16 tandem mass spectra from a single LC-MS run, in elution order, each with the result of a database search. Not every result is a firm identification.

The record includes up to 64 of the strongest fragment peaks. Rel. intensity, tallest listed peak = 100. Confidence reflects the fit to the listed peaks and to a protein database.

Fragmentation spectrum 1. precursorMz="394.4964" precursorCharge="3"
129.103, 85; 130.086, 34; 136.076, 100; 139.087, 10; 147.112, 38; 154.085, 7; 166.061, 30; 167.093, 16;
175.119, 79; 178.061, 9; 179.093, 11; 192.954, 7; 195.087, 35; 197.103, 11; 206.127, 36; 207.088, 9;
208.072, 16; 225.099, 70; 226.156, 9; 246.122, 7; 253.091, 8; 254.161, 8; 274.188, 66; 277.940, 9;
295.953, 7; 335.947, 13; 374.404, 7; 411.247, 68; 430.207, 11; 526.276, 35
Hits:
1) SHS[Phospho]TYDHVR (likely, 70%)
2) SHST[Phospho]YDHVR (long shot, 25%)
The fragments leave the site open.
Fragment assignments for the first candidate:
175.119 y1
274.188 y2
411.247 y3
206.127 y3^2+
526.276 y4
225.099 b2
430.207 y7-98^2+
207.088 b2-18
197.103 a2
136.076 immonium Y

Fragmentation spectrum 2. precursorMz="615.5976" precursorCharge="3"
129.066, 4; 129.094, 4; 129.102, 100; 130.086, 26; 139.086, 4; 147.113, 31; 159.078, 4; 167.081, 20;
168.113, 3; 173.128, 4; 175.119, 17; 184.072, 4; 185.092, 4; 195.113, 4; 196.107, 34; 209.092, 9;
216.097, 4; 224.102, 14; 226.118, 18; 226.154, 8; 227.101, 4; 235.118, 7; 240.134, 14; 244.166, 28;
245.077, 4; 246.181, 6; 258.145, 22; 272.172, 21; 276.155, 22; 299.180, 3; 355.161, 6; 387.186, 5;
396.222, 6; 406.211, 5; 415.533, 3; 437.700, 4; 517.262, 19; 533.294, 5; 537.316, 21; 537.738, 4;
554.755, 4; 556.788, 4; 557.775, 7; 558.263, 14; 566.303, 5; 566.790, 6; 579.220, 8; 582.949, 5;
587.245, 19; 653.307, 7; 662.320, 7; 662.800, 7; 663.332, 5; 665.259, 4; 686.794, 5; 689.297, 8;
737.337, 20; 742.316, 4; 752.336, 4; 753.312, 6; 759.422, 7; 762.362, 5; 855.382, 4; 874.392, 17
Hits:
1) GS[Phospho]PSLGASPHHSSTGEEK (likely, 65%)
2) GSPSLGAS[Phospho]PHHSSTGEEK (long shot, 20%)
The fragments leave the site open.
Fragment assignments for the first candidate:
147.113 y1
276.155 y2
737.337 y7
874.392 y8
437.700 y8^2+
554.755 y10^2+
762.362 y15^2+
579.220 b6
129.102 y1-18
130.086 y1-17
258.145 y2-18
387.186 y3-18
653.307 y13-18^2+
224.102 b3-98
582.949 precursor-98^3+
216.097 GAS internal

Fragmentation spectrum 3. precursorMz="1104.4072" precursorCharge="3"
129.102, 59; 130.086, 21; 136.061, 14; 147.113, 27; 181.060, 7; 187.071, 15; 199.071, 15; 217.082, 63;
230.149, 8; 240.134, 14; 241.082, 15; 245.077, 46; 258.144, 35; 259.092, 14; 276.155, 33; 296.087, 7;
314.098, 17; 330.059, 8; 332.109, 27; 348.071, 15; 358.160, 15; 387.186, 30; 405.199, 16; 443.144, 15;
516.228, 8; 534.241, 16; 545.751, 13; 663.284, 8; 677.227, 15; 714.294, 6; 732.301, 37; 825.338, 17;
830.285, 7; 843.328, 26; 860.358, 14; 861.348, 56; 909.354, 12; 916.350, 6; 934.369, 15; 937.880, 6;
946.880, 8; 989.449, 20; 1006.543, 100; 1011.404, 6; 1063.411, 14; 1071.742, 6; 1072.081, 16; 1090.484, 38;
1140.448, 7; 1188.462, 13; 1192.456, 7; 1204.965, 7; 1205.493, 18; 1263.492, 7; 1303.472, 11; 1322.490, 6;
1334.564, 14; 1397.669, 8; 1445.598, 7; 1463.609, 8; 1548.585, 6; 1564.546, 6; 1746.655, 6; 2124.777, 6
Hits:
1) DESEDTKEEEEGGEGEEEDTKES[Phospho]EEEEK (near certain, 99%)
Modifications: phosphorylation on S23; Error: -1.7 ppm; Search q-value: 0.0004
Fragment assignments:
147.113 y1
276.155 y2
405.199 y3
534.241 y4
663.284 y5
830.285 y6
1188.462 y9
1303.472 y10
245.077 b2
332.109 b3
677.227 b6
934.369 b8
1063.411 b9
1192.456 b10
129.102 y1-18
130.086 y1-17
258.144 y2-18
387.186 y3-18
516.228 y4-18
732.301 y6-98
861.348 y7-98
989.449 y8-98
1090.484 y9-98
545.751 y9-98^2+
1334.564 y11-98
1463.609 y12-98
825.338 y14-98^2+
946.880 y17-98^2+
1011.404 y18-98^2+
1140.448 y20-98^2+
1204.965 y21-98^2+
314.098 b3-18
443.144 b4-18
916.350 b8-18
217.082 a2
1071.742 precursor-98^3+
187.071 EG internal
230.149 TK internal
241.082 EE-18 internal
259.092 EE internal
1072.081 precursor-98^3+ 13C

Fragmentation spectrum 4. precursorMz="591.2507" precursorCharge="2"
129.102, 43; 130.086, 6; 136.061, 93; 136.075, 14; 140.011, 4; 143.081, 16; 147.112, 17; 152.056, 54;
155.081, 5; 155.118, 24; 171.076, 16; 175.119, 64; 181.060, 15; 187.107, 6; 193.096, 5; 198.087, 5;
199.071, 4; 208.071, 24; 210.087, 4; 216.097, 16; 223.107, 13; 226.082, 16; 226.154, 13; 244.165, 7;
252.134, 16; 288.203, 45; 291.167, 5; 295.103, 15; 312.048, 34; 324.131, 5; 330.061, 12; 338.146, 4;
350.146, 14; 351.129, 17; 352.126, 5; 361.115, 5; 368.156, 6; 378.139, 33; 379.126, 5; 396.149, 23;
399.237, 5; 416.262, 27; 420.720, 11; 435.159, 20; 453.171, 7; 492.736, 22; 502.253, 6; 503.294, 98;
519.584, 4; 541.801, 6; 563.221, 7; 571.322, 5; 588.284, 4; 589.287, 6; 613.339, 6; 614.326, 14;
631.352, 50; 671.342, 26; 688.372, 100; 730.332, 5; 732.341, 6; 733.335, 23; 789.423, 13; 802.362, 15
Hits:
1) [Gln->pyro-Glu]-QNS[Phospho]TGQSQIR (near certain, 99%)
Modifications: cyclisation to pyroglutamate on the N-terminus and phosphorylation on S3; Error: -0.5 ppm; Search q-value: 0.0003
Fragment assignments:
175.119 y1
288.203 y2
416.262 y3
503.294 y4
631.352 y5
688.372 y6
789.423 y7
226.082 b2
399.237 y3-17
613.339 y5-18
614.326 y5-17
671.342 y6-17
208.071 b2-18
295.103 b3-98
396.149 b4-98
453.171 b5-98
198.087 a2
216.097 QS internal

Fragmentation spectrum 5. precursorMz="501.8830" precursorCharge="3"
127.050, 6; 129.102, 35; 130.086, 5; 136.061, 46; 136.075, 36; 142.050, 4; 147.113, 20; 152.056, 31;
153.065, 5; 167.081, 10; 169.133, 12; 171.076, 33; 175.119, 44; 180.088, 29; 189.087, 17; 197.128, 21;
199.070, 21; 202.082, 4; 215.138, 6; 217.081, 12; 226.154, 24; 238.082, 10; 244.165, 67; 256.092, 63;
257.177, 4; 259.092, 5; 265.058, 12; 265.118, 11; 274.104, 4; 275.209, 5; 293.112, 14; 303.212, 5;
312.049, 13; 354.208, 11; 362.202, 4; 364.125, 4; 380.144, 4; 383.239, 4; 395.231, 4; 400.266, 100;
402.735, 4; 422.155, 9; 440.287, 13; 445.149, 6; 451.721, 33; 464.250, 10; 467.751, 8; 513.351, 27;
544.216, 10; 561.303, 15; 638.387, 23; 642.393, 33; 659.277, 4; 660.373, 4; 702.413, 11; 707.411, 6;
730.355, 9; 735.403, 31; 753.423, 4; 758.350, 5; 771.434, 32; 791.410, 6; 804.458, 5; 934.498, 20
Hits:
1) S[Phospho]EGSEYEEIPKR (toss-up, 45%)
2) SEGS[Phospho]EYEEIPKR (long shot, 35%)
3) SEGS[Phospho]EYEELPKR (long shot, 15%)
Fragment assignments for the first candidate:
175.119 y1
303.212 y2
400.266 y3
513.351 y4
257.177 y4^2+
642.393 y5
771.434 y6
934.498 y7
467.751 y7^2+
383.239 y3-17
753.423 y6-18
199.070 b2-98
256.092 b3-98
274.104 EGS internal
380.144 SEY internal
422.155 EYE internal
136.075 immonium Y

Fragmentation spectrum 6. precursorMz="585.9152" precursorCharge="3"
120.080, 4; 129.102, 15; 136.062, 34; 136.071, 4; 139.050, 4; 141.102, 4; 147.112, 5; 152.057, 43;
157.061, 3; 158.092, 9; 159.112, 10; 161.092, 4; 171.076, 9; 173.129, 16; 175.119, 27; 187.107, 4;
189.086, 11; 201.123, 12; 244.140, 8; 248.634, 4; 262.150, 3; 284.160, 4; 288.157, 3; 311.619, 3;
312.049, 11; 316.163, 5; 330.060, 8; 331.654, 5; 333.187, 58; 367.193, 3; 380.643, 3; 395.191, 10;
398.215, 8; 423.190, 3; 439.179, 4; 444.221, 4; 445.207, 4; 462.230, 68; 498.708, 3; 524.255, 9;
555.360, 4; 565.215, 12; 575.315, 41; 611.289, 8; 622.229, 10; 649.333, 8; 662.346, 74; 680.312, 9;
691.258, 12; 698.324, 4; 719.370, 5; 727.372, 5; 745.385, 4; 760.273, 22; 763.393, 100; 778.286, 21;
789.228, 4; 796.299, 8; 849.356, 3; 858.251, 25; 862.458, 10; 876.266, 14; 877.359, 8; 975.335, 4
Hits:
1) SRT[Phospho]AS[Phospho]GSSVTSLEGTR (very likely, 85%)
2) S[Phospho]RTAS[Phospho]GSSVTSLEGTR (long shot, 10%)
The fragments leave the site open.
Modifications: phosphorylation on T3 and phosphorylation on S5; Error: +0.0 ppm; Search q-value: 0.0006
Fragment assignments for the first candidate:
175.119 y1
333.187 y3
462.230 y4
575.315 y5
288.157 y5^2+
662.346 y6
763.393 y7
862.458 y8
244.140 b2
158.092 y1-17
316.163 y3-17
444.221 y4-18
445.207 y4-17
745.385 y7-18
398.215 b4-98
565.215 b5-98
622.229 b6-98
311.619 b6-98^2+
789.228 b7-18
796.299 b8-98
876.266 b8-18
975.335 b9-18
498.708 b10-98^2+
159.112 SV-28 internal
161.092 TS-28 internal
171.076 TS-18 internal
173.129 VT-28 internal
187.107 SV internal
189.086 TS internal
201.123 VT internal

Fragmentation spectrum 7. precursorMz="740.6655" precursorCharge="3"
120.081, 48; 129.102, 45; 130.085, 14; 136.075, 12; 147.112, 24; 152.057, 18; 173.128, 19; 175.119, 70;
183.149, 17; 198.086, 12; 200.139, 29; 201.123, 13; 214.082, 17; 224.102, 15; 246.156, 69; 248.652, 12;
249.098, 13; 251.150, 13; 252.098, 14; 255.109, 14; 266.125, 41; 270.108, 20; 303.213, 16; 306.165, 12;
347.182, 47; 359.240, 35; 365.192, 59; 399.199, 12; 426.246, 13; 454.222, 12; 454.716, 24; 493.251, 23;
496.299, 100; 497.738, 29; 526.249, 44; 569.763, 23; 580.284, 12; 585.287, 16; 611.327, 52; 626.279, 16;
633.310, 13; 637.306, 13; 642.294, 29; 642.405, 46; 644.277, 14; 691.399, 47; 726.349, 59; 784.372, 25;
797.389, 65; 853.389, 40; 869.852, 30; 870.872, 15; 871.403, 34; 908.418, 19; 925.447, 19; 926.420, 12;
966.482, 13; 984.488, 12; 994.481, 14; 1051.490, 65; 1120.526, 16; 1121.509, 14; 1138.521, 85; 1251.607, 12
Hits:
1) NLHQSGFSLSGS[Phospho]QADDHIAR (near certain, 99%)
Modifications: phosphorylation on S12; Error: -0.5 ppm
Fragment assignments:
175.119 y1
246.156 y2
359.240 y3
496.299 y4
248.652 y4^2+
611.327 y5
306.165 y5^2+
726.349 y6
797.389 y7
399.199 y7^2+
925.447 y8
365.192 b3
493.251 b4
580.284 b5
637.306 b6
784.372 b7
871.403 b8
984.488 b9
908.418 y8-17
454.222 y8-18^2+
454.716 y8-17^2+
497.738 y9-98^2+
1051.490 y10-98
526.249 y10-98^2+
1138.521 y11-98
569.763 y11-98^2+
1251.607 y12-98
347.182 b3-18
853.389 b8-18
966.482 b9-18
200.139 a2
173.128 SL-28 internal
201.123 SL internal
251.150 LH internal
266.125 HQ internal
120.081 immonium F

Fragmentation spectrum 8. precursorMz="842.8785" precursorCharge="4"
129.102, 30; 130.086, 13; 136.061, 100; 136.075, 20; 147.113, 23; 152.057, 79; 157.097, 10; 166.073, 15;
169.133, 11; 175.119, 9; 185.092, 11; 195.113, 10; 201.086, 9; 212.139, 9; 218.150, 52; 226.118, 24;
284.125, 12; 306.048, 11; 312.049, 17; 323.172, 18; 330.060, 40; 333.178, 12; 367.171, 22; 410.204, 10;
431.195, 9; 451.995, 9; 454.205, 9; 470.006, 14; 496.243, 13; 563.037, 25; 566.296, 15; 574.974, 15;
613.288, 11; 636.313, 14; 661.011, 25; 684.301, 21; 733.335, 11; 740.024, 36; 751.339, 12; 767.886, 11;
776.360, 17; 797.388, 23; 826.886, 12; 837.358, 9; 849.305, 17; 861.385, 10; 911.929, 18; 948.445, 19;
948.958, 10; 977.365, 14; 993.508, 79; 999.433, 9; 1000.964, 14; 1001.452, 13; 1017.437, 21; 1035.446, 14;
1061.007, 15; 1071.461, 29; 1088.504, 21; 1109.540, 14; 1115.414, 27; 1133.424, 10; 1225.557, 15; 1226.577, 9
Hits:
1) TQHSS[Phospho]LDQSSPPQSGVSASYNHPVLGMYDAK (very likely, 90%)
2) TQHS[Phospho]SLDQSSPPQSGVSASYNHPVLGMYDAK (long shot, 5%)
The fragments leave the site open.
Modifications: phosphorylation on S5; Error: +1.0 ppm; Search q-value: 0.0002
Fragment assignments for the first candidate:
147.113 y1
218.150 y2
333.178 y3
496.243 y4
684.301 y6
797.388 y7
993.508 y9
826.886 y15^2+
948.445 y18^2+
1061.007 y20^2+
1109.540 y21^2+
740.024 y21^3+
1001.452 y28^3+
367.171 b3
454.205 b4
849.305 b7
977.365 b8
129.102 y1-18
130.086 y1-17
636.313 b6-98
751.339 b7-98
1133.424 b10-18
323.172 PPQ internal
410.204 SPPQ internal
566.296 PPQSGV internal
136.075 immonium Y

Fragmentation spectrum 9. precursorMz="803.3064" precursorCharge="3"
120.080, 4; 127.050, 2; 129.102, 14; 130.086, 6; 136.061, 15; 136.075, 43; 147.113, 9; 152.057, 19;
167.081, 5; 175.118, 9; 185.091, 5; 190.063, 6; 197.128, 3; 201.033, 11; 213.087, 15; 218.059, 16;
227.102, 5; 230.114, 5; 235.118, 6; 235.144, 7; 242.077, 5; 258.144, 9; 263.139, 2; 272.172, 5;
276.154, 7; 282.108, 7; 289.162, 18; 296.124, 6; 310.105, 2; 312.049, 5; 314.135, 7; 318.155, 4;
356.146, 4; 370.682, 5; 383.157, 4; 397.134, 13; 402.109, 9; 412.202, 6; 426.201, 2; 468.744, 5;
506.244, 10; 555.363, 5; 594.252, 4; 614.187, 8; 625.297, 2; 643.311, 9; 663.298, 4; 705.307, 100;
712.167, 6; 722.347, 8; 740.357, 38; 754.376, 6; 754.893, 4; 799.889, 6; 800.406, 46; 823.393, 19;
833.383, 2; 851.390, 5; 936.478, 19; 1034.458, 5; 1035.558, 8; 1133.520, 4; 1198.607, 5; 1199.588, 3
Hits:
1) GC[Carbamidomethyl]DS[Phospho]PDPDTSYVLT[Phospho]PHTEEK (near certain, 99%)
Modifications: carbamidomethylation on C2, phosphorylation on S4 and phosphorylation on T14; Error: +0.4 ppm; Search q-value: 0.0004
Fragment assignments:
147.113 y1
276.154 y2
506.244 y4
643.311 y5
740.357 y6
370.682 y6^2+
1034.458 y8
1133.520 y9
218.059 b2
712.167 b6
129.102 y1-18
130.086 y1-17
258.144 y2-18
625.297 y5-18
722.347 y6-18
823.393 y7-98
412.202 y7-98^2+
936.478 y8-98
468.744 y8-98^2+
1035.558 y9-98
1198.607 y10-98
799.889 y14-98^2+
402.109 b4-98
614.187 b6-98
190.063 a2
185.091 PD-28 internal
213.087 PD internal
235.118 PH internal
235.144 YV-28 internal
263.139 YV internal
296.124 PDT-18 internal
314.135 PDT internal
594.252 PHTEE internal
663.298 PDTSYV internal
136.075 immonium Y

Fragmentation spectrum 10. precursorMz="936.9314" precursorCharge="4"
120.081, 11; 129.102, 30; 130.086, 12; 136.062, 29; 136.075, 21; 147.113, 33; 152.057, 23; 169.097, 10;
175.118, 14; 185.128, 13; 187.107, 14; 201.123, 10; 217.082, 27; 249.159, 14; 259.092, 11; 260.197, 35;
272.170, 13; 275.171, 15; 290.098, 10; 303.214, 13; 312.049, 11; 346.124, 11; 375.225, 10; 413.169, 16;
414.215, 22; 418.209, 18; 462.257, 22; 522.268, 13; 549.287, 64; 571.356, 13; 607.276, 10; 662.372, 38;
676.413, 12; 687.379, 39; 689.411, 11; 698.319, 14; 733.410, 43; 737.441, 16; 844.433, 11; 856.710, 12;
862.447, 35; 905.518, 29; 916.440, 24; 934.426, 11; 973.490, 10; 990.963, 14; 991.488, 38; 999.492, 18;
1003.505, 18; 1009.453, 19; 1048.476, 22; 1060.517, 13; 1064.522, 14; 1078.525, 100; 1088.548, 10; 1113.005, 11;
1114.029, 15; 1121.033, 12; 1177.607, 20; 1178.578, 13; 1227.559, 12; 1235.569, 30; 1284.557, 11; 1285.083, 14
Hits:
1) LYHGGYRS[Phospho]PQRPFPMIDENNDVSEEALSSDIK (near certain, 99%)
Modifications: phosphorylation on S8; Error: +1.0 ppm
Fragment assignments:
147.113 y1
260.197 y2
375.225 y3
462.257 y4
549.287 y5
662.372 y6
733.410 y7
862.447 y8
991.488 y9
1078.525 y10
1177.607 y11
414.215 b3
698.319 b11^2+
934.426 b15^2+
990.963 b16^2+
1048.476 b17^2+
1113.005 b18^2+
1284.557 b21^2+
856.710 b21^3+
129.102 y1-18
130.086 y1-17
844.433 y8-18
973.490 y9-18
1060.517 y10-18
916.440 b8-98
999.492 b17-98^2+
1121.033 b19-98^2+
1235.569 b21-98^2+
249.159 a2
169.097 VS-18 internal
185.128 AL internal
187.107 VS internal
201.123 LS internal
217.082 SE internal
259.092 EE internal
290.098 SSD internal
346.124 SEE internal
120.081 immonium F
136.075 immonium Y

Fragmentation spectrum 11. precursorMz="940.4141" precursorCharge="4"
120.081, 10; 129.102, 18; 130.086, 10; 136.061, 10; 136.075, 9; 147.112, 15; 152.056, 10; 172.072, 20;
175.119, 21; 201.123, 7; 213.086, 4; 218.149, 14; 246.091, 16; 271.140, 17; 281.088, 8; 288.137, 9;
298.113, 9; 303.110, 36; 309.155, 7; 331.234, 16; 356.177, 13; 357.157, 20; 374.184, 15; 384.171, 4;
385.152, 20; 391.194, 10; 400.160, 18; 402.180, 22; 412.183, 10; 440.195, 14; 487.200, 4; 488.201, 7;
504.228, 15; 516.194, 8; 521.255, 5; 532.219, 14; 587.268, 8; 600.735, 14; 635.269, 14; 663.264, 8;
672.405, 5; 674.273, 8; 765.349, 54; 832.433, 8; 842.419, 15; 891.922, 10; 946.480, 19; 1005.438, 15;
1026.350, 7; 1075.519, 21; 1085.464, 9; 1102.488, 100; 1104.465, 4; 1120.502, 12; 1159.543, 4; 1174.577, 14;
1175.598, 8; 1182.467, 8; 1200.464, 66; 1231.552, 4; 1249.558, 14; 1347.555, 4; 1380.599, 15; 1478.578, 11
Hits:
1) NGGS[Phospho]FEDDLSLGAEANHLHEPDAQVENC[Carbamidomethyl]NNILAK (toss-up, 45%)
2) NGGSFEDDLS[Phospho]LGAEANHLHEPDAQVENC[Carbamidomethyl]NNILAK (toss-up, 40%)
The fragments leave the site open.
Fragment assignments for the first candidate:
147.112 y1
218.149 y2
331.234 y3
672.405 y6
832.433 y7
946.480 y8
1075.519 y9
1174.577 y10
172.072 b2
129.102 y1-18
130.086 y1-17
201.123 y2-17
298.113 b4-98
120.081 immonium F

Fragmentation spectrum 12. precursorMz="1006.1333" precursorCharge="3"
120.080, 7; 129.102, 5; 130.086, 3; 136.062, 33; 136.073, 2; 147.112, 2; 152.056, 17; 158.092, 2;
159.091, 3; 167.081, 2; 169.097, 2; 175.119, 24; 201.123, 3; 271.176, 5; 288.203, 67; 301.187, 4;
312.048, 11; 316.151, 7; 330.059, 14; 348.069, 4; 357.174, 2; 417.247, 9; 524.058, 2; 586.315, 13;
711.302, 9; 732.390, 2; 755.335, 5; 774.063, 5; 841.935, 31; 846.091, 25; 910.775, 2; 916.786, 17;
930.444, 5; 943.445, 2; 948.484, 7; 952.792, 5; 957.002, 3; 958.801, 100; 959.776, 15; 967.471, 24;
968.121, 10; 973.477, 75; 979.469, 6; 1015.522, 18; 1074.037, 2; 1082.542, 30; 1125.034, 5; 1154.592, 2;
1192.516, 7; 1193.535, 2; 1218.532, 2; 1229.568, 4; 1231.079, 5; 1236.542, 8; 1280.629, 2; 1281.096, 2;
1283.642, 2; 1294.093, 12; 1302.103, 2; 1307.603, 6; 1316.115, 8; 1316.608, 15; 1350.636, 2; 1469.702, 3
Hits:
1) TS[Phospho]PDSERPPASEPVWERPWSVEEIR (likely, 65%)
2) T[Phospho]SPDSERPPASEPVWERPWSVEEIR (long shot, 15%)
3) TSPDS[Phospho]ERPPASEPVWERPWSVEEIR (long shot, 10%)
The fragments leave the site open.
Fragment assignments for the first candidate:
175.119 y1
288.203 y2
417.247 y3
732.390 y6
1015.522 y8
586.315 y9^2+
841.935 y13^2+
1082.542 y18^2+
916.786 y23^3+
158.092 y1-17
271.176 y2-17
1154.592 y9-17
1283.642 y10-17
1074.037 y18-17^2+
755.335 b7-98
1236.542 b12-98
1316.115 b23-98^2+
973.477 precursor-98^3+
169.097 PA internal
316.151 SVE internal
159.091 immonium W
1316.608 b23-98^2+ 13C

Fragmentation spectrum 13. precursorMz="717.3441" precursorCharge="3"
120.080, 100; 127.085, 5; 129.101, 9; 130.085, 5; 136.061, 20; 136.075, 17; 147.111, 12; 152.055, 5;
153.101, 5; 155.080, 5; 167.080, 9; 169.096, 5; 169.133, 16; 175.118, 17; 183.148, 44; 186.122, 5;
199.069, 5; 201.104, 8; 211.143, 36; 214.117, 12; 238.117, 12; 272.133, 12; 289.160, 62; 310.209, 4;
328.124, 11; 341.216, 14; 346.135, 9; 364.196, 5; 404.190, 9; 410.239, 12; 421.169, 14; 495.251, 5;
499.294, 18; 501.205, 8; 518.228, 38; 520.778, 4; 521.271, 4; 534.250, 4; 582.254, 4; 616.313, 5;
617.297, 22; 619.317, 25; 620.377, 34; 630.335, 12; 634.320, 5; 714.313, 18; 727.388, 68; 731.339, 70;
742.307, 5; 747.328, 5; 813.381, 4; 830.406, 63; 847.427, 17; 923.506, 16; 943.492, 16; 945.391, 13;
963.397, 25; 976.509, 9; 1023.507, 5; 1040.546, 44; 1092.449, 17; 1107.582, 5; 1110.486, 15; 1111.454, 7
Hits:
1) GPGTSAEFSEFPLVNVNDNR (near certain, 99%)
Modifications: none; Error: +1.3 ppm; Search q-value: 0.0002
Fragment assignments:
175.118 y1
289.160 y2
404.190 y3
518.228 y4
617.297 y5
731.339 y6
830.406 y7
943.492 y8
1040.546 y9
520.778 y9^2+
155.080 b2
747.328 b8
963.397 b10
272.133 y2-17
501.205 y4-17
714.313 y6-17
813.381 y7-17
1023.507 y9-17
582.254 b7-18
945.391 b10-18
1092.449 b11-18
127.085 a2
183.148 PL-28 internal
186.122 VN-28 internal
211.143 PL internal
214.117 VN internal
310.209 PLV internal
120.080 immonium F

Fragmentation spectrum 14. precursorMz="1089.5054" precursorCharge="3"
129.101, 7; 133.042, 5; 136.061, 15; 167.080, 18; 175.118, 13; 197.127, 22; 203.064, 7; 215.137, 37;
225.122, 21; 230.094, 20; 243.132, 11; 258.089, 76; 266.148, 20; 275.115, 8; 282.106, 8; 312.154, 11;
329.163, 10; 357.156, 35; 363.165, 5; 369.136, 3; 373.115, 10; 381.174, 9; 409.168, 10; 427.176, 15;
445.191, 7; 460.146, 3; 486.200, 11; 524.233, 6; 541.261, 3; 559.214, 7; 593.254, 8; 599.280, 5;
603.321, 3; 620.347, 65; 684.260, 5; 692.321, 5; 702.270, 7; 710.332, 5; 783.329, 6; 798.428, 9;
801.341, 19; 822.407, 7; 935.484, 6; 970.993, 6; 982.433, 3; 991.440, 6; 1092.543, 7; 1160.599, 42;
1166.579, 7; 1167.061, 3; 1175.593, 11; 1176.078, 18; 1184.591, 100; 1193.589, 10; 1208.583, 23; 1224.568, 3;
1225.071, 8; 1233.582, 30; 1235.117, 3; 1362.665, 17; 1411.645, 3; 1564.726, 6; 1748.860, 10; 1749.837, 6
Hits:
1) ELSDPC[Carbamidomethyl]VPSGSVSEEPLRS[Phospho]PQLSDFGLQR (very likely, 90%)
Modifications: carbamidomethylation on C6 and phosphorylation on S19; Error: -0.6 ppm; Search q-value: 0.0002
Fragment assignments:
175.118 y1
620.347 y5
822.407 y7
935.484 y8
1160.599 y10
1233.582 y22^2+
1411.645 y25^2+
243.132 b2
445.191 b4
702.270 b6
801.341 b7
603.321 y5-17
798.428 y14-98^2+
970.993 y17-98^2+
1092.543 y20-98^2+
1184.591 y22-98^2+
1224.568 y22-18^2+
1225.071 y22-17^2+
1362.665 y25-98^2+
225.122 b2-18
312.154 b3-18
427.176 b4-18
524.233 b5-18
684.260 b6-18
783.329 b7-18
215.137 a2
197.127 VP internal
203.064 SD internal
230.094 PC[Carbamidomethyl]-28 internal
258.089 PC[Carbamidomethyl] internal
357.156 PC[Carbamidomethyl]V internal
373.115 DPC[Carbamidomethyl] internal
460.146 SDPC[Carbamidomethyl] internal
541.261 PQLSD internal
133.042 immonium C(cam)

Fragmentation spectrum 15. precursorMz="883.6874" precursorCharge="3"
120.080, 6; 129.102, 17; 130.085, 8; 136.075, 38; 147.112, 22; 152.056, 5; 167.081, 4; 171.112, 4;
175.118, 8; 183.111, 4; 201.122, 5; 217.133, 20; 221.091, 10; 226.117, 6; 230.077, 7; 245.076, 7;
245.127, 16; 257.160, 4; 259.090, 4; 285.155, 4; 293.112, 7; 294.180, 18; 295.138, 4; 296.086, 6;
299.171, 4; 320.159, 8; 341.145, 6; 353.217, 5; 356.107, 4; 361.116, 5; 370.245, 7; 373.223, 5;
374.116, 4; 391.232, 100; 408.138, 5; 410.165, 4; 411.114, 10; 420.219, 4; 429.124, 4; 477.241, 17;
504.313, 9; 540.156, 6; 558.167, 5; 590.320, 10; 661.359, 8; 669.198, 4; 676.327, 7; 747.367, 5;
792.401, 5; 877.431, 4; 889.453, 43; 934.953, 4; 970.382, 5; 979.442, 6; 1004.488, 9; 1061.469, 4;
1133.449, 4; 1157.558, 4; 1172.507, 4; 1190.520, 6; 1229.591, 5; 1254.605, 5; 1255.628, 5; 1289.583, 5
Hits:
1) YGVYEDENYEVES[Phospho]DDEEIPFK (near certain, 99%)
Modifications: phosphorylation on S13; Error: +1.4 ppm; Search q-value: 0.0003
Fragment assignments:
147.112 y1
294.180 y2
391.232 y3
504.313 y4
877.431 y7
221.091 b2
320.159 b3
970.382 b8
1133.449 b9
129.102 y1-18
130.085 y1-17
373.223 y3-18
1061.469 y9-98
1190.520 y10-98
1289.583 y11-98
217.133 PF-28 internal
245.076 ED internal
245.127 PF internal
259.090 EE internal
293.112 YE internal
356.107 EDE-18 internal
374.116 EDE internal
408.138 YED internal
120.080 immonium F
136.075 immonium Y

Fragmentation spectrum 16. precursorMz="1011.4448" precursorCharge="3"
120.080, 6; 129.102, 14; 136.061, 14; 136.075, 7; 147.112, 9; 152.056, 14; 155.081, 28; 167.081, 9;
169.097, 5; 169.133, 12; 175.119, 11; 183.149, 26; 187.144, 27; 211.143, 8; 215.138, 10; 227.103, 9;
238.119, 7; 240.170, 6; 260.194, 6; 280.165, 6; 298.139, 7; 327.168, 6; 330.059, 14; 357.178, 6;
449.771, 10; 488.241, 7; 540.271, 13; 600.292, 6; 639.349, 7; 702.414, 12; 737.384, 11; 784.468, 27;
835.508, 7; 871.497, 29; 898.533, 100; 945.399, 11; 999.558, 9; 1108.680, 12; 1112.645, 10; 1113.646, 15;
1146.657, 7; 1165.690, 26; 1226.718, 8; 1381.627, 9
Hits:
1) TLENS[Phospho]PISSC[Carbamidomethyl]DTS[Phospho]DAEGPLPVNSAAVLK (long shot, 25%)
2) TLENS[Phospho]PISS[Phospho]C[Carbamidomethyl]DTSDAEGPLPVNSAAVLK (long shot, 25%)
3) TLENS[Phospho]PIS[Phospho]SC[Carbamidomethyl]DTSDAEGPLPVNSAAVLK (long shot, 25%)
4) TLENS[Phospho]PISSC[Carbamidomethyl]DT[Phospho]SDAEGPLPVNSAAVLK (long shot, 10%)
The fragments leave the site open.
Fragment assignments for the first candidate:
147.112 y1
260.194 y2
702.414 y7
898.533 y9
449.771 y9^2+
1108.680 y11
1165.690 y12
215.138 b2
129.102 y1-18
639.349 y13-17^2+
737.384 b7-98
187.144 a2
155.081 GP internal
183.149 PI-28 internal
211.143 PI internal
357.178 LEN internal

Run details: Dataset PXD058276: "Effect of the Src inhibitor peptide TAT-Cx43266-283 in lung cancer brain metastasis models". The biological source of the sample is Mus musculus. The study tests whether the Src inhibitor peptide TAT-Cx43266-283 acts against lung cancer brain metastasis, using cancer stem cells from the murine LLC lung cancer line in vitro and as intracranial implants in immunocompetent mice. Phosphoproteomics of cells or brain tumour tissue was used to find signalling pathways changed by the peptide. Lysis in 8 M urea/HEPES with phosphatase inhibitors, reduction with DTT, alkylation with iodoacetamide, immobilized trypsin digestion, AssayMAP Bravo desalting and TiO2 phosphopeptide enrichment; LC-MS/MS on a Q Exactive. Conditions of this sample: extract: phosphopeptides (titanium dioxide enrichment). The proteins were cleaved with trypsin. The spectra were recorded on Q Exactive.